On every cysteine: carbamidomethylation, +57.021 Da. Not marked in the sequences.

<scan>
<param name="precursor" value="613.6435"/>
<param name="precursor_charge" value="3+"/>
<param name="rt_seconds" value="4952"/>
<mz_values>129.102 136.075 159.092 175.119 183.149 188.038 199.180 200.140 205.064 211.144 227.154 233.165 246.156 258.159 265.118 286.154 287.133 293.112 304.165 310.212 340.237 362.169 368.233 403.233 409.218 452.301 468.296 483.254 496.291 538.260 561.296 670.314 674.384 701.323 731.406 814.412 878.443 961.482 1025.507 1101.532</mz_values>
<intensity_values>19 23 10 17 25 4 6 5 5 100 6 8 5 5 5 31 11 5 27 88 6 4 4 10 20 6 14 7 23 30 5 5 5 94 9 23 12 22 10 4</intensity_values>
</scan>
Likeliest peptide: AKDVFLGM[Oxidation]FLYEYAR, probability 0.99
Chemical formula: C87H127N19O23S
Error: +0.7 ppm
Source protein: Albumin (ALB, P02768)
Position in protein: 346-360
Species: Homo sapiens
Neutral mass: 1837.909 Da
Residues whose order the peaks leave open: A1-K2, D3-F5
Assignments: 175.119 (y1), 246.156 (y2), 409.218 (y3), 538.260 (y4), 701.323 (y5), 814.412 (y6), 961.482 (y7), 200.140 (b2), 561.296 (b5), 674.384 (b6), 731.406 (b7), 878.443 (b8), 1025.507 (b9), 1101.532 (y9-CH4SO), 362.169 (DVF internal), 136.075 (imm. Y)

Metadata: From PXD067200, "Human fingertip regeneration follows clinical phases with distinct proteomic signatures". organism=Homo sapiens. Recorded for this sample: material: wound fluid; clinical group: fingertip amputation wound; treatment: silicone finger cap. The peptides result from digestion with trypsin. Tandem mass spectra were obtained on Q Exactive HF.